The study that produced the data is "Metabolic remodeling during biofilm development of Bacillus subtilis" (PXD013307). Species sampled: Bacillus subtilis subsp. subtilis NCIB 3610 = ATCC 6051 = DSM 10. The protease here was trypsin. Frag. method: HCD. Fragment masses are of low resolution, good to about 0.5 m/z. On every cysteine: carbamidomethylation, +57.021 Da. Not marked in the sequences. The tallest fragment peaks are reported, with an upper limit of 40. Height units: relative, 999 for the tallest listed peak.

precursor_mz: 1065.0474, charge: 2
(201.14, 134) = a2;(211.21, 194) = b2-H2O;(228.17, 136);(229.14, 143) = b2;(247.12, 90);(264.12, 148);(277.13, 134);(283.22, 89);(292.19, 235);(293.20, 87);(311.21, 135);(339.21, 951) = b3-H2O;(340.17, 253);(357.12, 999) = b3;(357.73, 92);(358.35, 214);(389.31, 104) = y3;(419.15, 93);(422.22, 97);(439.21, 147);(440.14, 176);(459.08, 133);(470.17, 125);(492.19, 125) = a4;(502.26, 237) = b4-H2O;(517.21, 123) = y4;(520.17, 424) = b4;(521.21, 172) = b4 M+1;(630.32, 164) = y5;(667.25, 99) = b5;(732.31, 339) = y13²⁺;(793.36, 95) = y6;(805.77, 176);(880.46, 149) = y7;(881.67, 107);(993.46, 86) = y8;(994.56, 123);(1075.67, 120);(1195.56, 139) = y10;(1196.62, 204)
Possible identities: {"EVQYFPGLSDLSYLQLEK": "99%"}
Modified residues: none
Chemical formula: C99H149N21O31
Calculated monoisotopic mass: 2128.0728 Da
Error: +3.5 ppm
Intensity explained: 60%
Bonds covered: 11 of 17
Protein match: Uncharacterized protein YqjN (yqjN, P54551)
Protein positions: 448-465
Taxon: Bacillus subtilis
Precursor neutral mass: 2128.080 Da